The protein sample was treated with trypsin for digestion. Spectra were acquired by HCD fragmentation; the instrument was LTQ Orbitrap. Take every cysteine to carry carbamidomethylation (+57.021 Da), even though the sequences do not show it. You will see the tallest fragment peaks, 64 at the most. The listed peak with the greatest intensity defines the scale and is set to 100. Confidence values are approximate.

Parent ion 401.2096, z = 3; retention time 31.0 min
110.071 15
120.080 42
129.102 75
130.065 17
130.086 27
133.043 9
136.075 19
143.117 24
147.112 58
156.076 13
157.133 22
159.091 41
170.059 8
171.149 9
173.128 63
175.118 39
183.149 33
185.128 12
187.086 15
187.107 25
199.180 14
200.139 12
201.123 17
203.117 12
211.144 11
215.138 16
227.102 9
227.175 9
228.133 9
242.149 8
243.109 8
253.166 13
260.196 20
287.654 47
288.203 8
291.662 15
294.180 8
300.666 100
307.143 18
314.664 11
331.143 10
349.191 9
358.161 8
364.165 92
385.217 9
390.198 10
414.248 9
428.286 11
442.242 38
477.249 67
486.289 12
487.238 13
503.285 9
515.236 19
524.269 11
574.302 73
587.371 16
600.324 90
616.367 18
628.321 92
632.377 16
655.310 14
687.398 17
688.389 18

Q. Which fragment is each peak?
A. 129.10 [y1-H2O] | 130.09 [y1-NH3] | 133.04 [immonium C(cam)] | 147.11 [y1] | 159.09 [immonium W] | 253.17 [b2-NH3] | 287.65 [y5²⁺] | 307.14 [y2] | 314.66 [b5²⁺] | 331.14 [internal IGC] | 364.17 [y3] | 385.22 [b3] | 414.25 [a4] | 442.24 [b4] | 477.25 [y4] | 515.24 [internal RDGW] | 574.30 [y5] | 600.32 [a5] | 628.32 [b5]

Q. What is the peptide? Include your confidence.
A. IRDGWPIGCK - 0.99

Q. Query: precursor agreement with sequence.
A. Against the calculated m/z of 401.2097, the error is -0.3 ppm.